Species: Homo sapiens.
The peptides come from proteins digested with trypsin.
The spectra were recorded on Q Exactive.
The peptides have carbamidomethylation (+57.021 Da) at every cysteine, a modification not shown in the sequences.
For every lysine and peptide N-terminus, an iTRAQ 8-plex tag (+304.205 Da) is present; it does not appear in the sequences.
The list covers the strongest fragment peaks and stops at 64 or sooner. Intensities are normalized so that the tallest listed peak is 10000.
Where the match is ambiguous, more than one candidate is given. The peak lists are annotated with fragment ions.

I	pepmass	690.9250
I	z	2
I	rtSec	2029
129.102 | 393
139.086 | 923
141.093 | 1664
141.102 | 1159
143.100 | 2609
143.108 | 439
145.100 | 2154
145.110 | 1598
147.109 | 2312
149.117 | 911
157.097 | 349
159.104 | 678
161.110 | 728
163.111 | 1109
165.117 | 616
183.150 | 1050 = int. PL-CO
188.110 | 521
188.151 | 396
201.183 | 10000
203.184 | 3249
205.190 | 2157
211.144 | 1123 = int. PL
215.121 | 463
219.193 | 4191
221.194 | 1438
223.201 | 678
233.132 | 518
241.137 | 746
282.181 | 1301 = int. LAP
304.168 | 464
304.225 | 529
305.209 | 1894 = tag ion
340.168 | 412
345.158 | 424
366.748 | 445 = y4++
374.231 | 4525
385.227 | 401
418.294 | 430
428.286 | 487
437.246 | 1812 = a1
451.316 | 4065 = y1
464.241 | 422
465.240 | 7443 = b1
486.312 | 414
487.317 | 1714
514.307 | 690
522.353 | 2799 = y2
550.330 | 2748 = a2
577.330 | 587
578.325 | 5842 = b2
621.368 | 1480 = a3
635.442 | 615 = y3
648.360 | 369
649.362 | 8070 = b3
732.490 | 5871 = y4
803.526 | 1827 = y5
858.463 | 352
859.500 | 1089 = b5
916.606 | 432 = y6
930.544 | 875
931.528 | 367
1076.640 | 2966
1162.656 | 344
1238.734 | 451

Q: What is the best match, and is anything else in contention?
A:
  CLAPLAK (confidence 99%)

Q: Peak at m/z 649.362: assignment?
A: Peak at m/z 649.362, assigned b3: the first 3 residues (CLA), charge 1+.

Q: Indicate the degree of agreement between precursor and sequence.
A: Theoretical m/z 690.9283; mass error -4.8 ppm.

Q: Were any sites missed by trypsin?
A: The peptide contains none.